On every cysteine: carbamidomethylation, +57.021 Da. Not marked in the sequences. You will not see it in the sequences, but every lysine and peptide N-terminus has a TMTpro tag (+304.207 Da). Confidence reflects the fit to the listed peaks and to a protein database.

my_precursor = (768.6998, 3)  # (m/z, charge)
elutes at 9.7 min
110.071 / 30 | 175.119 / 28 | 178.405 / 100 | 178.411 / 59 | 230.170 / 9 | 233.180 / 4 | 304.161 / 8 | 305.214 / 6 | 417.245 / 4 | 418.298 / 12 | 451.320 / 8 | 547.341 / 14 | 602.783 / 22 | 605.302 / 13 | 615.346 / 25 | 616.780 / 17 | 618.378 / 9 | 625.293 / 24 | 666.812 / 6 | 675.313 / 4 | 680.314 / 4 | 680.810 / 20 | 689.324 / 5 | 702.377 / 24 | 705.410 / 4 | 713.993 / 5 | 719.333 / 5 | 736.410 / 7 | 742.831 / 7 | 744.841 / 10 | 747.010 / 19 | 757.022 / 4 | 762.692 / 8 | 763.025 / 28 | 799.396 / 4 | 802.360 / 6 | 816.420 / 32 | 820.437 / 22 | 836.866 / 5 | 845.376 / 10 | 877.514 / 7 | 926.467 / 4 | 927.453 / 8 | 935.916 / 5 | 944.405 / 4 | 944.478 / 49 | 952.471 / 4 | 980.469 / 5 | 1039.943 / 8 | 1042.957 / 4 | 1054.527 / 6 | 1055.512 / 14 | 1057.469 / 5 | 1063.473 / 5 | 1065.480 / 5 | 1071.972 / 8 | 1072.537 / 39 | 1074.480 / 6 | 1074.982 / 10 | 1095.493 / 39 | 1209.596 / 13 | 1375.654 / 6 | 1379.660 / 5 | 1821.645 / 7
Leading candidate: LEASDCDHQQNSPTLER, probability 99%
Modifications: only the fixed ones
Error: +0.1 ppm
Matched intensity: 59%
Backbone bonds with an ion: 15 of 16
Protein: Nicotinamide/nicotinic acid mononucleotide adenylyltransferase 1 (NMNAT1, Q9HAN9)
Location: 106-122
Taxon: Homo sapiens
Neutral mass: 2303.078 Da
Stretches of unproven order: P13-T14
Assignments: y(8) (944.478), b(7) (1095.493), y(9) (1072.537), y(7) (816.420), H immonium (110.071), parent-NH3+++ (763.025), y(1) (175.119), y(5) (615.346), y(6) (702.377), b(5) (820.437), b(9)++ (680.810), b(8)++ (616.780), y(9)-NH3 (1055.512), b(2) (547.341), y(10) (1209.596), y(10)++ (605.302), b(1) (418.298), b(12)++ (845.376), b(10)++ (744.841), b(3) (618.378), y(8)-NH3 (927.453), y(2) (304.161), parent-H2O+++ (762.692), y(12)++ (742.831), tag ion (305.214), y(9)-H2O (1054.527), b(16)++ (1065.480), b(14)-NH3++ (935.916), b(6) (980.469), b(12)-NH3++ (836.866), b(4) (705.410), y(8)-H2O (926.467), y(3) (417.245), y(7)-NH3 (799.396), a(6) (952.471)

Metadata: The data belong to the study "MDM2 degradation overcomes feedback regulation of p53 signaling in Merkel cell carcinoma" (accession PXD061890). Sample source (organism): Homo sapiens. Cells lysed in 8 M urea/EPPS, reduced (TCEP), alkylated (iodoacetamide), methanol-chloroform precipitated, trypsin digested, TMT labelled and fractionated; analysed on Orbitrap Fusion Lumos. The proteins underwent trypsin digestion. Spectra were acquired by HCD fragmentation; the instrument was Orbitrap Fusion Lumos.